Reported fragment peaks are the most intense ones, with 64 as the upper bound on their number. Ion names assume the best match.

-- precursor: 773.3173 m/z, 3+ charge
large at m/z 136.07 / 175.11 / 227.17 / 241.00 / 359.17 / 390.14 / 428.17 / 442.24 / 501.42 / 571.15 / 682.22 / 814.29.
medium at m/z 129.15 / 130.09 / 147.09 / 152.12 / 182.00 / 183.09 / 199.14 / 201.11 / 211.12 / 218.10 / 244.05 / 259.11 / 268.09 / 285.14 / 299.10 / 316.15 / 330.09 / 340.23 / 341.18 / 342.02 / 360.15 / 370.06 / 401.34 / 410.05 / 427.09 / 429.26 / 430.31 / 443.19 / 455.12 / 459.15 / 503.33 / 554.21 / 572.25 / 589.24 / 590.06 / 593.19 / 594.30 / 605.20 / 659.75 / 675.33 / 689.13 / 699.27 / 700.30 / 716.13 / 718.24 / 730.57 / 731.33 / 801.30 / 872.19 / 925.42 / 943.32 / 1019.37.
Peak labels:
175.11 → y1 +R
359.17 → y3 +PS
211.12 → b2 +LP
340.23 → b3 +E
503.33 → b4 +Y
718.24 → b6 +SQ
1019.37 → b9 +TAE
341.18 → y3-H2O
442.24 → y4-H3PO4
699.27 → y6-H3PO4
814.29 → y7-H3PO4
943.32 → y8-H3PO4
501.42 → b9-H2O++
183.09 → a2
801.30 → b7-H2O or y13++
136.07 → Imm-Y
360.15 → y3 iso1
Top candidate: LPEYSQTAEEEEDQET[+79.9663]PSR (prob. 0.90); else LPEYSQTAEEEEDQETPS[+79.9663]R (prob. 0.05)
The fragments leave the site open.
Calculated mass: 2316.9271 Da | Intensity explained: 33% | Source protein: Apoptotic chromatin condensation inducer in the nucleus (Acin1, Q9JIX8) | Location: 238-256 | Protein's organism: Mus musculus | Neutral mass: 2316.930 Da

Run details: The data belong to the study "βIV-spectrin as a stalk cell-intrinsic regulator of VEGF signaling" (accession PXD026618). This one is from Mus musculus. Instrument: Orbitrap Fusion Lumos. Fragment m/z values are accurate only to about 0.5.